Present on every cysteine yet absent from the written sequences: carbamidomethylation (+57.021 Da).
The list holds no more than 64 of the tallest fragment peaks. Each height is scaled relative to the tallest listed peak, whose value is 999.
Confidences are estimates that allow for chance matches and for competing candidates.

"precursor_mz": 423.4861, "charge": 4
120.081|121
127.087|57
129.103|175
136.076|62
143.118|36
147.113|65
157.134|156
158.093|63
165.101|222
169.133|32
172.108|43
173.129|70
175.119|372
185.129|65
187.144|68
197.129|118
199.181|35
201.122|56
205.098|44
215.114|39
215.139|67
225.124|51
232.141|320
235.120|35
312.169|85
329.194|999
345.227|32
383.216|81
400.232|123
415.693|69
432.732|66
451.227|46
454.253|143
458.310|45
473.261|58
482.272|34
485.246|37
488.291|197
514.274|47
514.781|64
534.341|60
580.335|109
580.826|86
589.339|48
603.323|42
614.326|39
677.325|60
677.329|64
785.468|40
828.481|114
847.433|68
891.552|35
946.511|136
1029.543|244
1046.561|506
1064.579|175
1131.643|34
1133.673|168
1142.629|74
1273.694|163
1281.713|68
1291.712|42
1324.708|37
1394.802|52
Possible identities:
1) QDKELLHVTLNAPGR (very high)
Mods: none | Theoretical neutral mass: 1689.9162 Da | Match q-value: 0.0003 | Protein: UDP-N-acetylmuramate--L-alanine ligase (murC, A0A7H8U970) | Organism: Enterobacter cloacae | Measured neutral mass: 1689.915 Da | Order not shown by the fragments: Q1-H7
Peak assignments: y1 = 175.119, y2 = 232.141, y3 = 329.194, y3^2 = 165.101, y4 = 400.232, y5 = 514.274, b7^2 = 432.732, b8^2 = 482.272, b9 = 1064.579, b10^2 = 589.339, b11 = 1291.712, y1-NH3 = 158.093, y2-NH3 = 215.114, y3-NH3 = 312.169, b7-NH3 = 847.433, b8-NH3 = 946.511, b8-H2O^2 = 473.261, b9-H2O = 1046.561, b10-H2O^2 = 580.335, b10-NH3^2 = 580.826, b11-H2O = 1273.694, VT-CO internal = 173.129, TL-CO internal = 187.144, TL-H2O internal = 197.129, VT internal = 201.122, TL internal = 215.139

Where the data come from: Sample origin: Enterobacter cloacae. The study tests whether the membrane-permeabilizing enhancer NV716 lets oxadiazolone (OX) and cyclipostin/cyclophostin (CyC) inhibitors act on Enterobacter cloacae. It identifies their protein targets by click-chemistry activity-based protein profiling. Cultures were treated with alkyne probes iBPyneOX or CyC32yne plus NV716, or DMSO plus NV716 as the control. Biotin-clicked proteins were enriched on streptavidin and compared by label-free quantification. Cells treated overnight with probe plus NV716 were bead-lysed, clicked to desthiobiotin-PEG3-azide and enriched on streptavidin. Proteins ran briefly into a NuPAGE gel and were trypsin digested. LC-MS/MS ran on a Q Exactive Plus with HCD, label-free quantification. The sample: strain: ATCC 23355; material: cell lysate; extract: streptavidin enrichment of click-labelled proteins. Peptides were generated by digestion with trypsin. The spectra were recorded on Q Exactive Plus. The peak lists were processed by MaxQuant, which moves fragments of known charge to their 1+ m/z.